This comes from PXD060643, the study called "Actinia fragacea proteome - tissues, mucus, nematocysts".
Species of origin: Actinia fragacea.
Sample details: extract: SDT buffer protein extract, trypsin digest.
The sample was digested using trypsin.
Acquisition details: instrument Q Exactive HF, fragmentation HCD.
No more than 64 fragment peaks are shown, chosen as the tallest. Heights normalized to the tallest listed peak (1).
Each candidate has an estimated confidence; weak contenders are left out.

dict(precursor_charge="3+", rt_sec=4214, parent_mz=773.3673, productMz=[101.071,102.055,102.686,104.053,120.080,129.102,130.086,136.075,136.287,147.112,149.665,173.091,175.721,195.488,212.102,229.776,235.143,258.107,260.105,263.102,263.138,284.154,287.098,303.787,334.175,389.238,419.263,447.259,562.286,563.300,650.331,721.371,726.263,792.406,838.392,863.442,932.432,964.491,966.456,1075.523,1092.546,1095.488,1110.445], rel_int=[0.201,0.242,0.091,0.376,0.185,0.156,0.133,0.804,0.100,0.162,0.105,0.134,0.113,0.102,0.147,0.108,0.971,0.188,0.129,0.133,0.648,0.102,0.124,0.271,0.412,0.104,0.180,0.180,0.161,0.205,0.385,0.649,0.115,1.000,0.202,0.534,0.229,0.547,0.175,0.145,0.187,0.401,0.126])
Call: YVALDFEQEMQTAAASSSLEK
Assignment confidence: 99%
Bond coverage: 16 of 20
Cleavage: one end was not made by the enzyme
Annotated peaks:
ion	m/z
y8	792.406
a2	235.143
imm. Y	136.075
y7	721.371
b2	263.138
y10	964.491
y9	863.442
b3	334.175
b9	1095.488
y6	650.331
imm. M	104.053
imm. E	102.055
y5	563.300
b7	838.392
imm. Q	101.071
EQ internal	258.107
y11	1092.546
imm. F	120.080
a4	419.263
b4	447.259
b8	966.456
y1	147.112
b5	562.286
y1-H2O	129.102
y11-NH3	1075.523
TA internal	173.091
DF internal	263.102
y1-NH3	130.086
MQ internal	260.105
y3	389.238